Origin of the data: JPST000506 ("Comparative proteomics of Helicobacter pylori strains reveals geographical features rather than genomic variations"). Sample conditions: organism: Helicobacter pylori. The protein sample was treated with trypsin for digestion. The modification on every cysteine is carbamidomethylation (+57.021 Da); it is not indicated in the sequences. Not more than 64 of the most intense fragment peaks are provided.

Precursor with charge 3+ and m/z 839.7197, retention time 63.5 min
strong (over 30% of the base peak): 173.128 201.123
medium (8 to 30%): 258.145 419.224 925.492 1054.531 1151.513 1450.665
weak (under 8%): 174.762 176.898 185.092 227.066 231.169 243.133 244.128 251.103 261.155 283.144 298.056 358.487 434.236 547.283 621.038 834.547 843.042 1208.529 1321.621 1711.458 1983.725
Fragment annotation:
m/z 173.128: a2
m/z 201.123: b2
m/z 243.133: internal LE
m/z 244.128: y2-NH3
m/z 251.103: internal SY
m/z 261.155: y2
m/z 419.224: y4
m/z 547.283: y5
m/z 925.492: y8
m/z 1054.531: y9
Call: SLEDYFDTSYEIEHQIQGTNK (very likely, 90%)
Matched intensity: 60%
Cleavages seen: 6 of 20
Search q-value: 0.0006
Measured neutral mass: 2516.137 Da
Order not shown by the fragments: S1-L2, E3-I12, H14-I16, G18-T19, N20-K21